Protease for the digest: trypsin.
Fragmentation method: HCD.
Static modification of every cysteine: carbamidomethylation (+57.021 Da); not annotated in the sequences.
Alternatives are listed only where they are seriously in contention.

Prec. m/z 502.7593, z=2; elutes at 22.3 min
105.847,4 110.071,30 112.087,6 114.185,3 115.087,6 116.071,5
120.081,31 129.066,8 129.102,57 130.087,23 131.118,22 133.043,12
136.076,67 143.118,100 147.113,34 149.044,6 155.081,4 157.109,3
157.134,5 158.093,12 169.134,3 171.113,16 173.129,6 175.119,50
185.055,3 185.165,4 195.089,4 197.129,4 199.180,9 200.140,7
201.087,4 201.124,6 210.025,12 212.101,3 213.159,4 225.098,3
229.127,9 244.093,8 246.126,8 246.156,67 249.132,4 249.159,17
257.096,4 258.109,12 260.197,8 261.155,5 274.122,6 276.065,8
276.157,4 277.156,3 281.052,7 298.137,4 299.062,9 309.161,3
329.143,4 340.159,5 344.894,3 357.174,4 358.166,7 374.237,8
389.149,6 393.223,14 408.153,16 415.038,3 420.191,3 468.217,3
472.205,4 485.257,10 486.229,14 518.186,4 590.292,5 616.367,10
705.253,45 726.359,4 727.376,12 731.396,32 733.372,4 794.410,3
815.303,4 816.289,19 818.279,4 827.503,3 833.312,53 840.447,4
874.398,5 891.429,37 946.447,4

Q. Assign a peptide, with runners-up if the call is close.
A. ICDLENIK
Match confidence: 0.99

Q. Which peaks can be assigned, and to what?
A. 147.113 y1; 260.197 y2; 374.237 y3; 616.367 y5; 731.396 y6; 891.429 y7; 274.122 b2; 389.149 b3; 129.102 y1-H2O; 130.087 y1-NH3; 874.398 y7-NH3; 246.126 a2; 133.043 C(cam) immonium

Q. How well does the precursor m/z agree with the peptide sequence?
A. The computed m/z is 502.7577; the error is therefore +3.2 ppm.